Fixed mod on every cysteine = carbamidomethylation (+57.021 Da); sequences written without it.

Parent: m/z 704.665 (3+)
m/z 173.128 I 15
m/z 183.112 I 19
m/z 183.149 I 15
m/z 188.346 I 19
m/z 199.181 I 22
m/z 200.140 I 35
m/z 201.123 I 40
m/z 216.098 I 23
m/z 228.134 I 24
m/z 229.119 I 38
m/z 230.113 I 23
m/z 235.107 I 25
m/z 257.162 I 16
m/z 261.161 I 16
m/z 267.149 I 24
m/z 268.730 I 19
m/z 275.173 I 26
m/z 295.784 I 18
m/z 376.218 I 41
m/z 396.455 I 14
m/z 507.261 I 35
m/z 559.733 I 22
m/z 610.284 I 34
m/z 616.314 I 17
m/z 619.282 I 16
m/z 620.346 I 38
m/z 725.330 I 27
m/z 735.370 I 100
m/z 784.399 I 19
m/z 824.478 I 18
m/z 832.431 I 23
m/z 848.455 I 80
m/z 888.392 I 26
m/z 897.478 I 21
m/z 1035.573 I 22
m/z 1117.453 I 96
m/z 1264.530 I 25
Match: TNSGHIDYNDFLDIMTQK
Estimated confidence: firm
Share of listed intensity explained: 60%; Precursor neutral mass: 2110.973 Da; Order not fixed by the main ion series: T1-N2, S3-D7, N9-D10, Q17-K18
Annotation: {"275.173": "y2", "376.218": "y3", "507.261": "y4", "620.346": "y5", "735.370": "y6", "848.455": "y7", "216.098": "b2", "725.330": "b7", "888.392": "b8", "1117.453": "b10", "1264.530": "b11", "257.162": "y2-H2O", "201.123": "int ID-CO", "229.119": "int ID", "230.113": "int TQ", "261.161": "int FL"}

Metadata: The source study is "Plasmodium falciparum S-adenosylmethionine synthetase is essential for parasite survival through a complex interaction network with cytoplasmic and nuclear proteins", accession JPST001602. Sample details: organism: Plasmodium falciparum; strain: NF54; extract: streptavidin pull-down of biotinylated proteins; method: nanoLC-MS/MS Orbitrap Exploris 480 DDA positive mode. Digestion was done with trypsin. Acquired with HCD fragmentation.